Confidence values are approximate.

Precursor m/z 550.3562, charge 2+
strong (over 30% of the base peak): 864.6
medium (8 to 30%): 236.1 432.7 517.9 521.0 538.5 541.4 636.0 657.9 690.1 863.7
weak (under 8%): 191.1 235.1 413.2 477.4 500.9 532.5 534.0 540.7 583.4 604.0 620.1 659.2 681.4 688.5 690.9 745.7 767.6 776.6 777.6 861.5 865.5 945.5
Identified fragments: 236.1 = b2 | 432.7 = y8++ | 500.9 = y9++ | 541.4 = prec-H2O++ | 767.6 = y7 | 864.6 = y8 | 865.5 = y8 13C | 945.5 = b9
Possible sequences:
  VK[Label:13C(6)15N(2)]PIASIIDK[Label:13C(6)15N(2)] | 99%
Modifications: a heavy SILAC label on K2 and a heavy SILAC label on K10
Precursor mass error: -0.5 ppm
Matched intensity: 47%
Protein: GTP diphosphokinase (NWMN_0876, A0A0H3KBW0)
Protein positions: 45-54
Organism: Staphylococcus aureus
Measured neutral mass: 1098.698 Da

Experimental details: The sample originates from Staphylococcus aureus subsp. aureus str. Newman. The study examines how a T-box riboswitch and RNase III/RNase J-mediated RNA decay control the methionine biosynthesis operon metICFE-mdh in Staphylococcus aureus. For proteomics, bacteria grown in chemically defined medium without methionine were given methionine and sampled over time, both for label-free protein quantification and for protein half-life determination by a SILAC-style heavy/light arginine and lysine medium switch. Conditions of this sample: strain: Newman; material: cells; medium: chemically defined medium without methionine; treatment: methionine addition after methionine deprivation; dose: 10 mM methionine. Digestion protease: trypsin. Expect fragment mass errors of up to 0.5 m/z.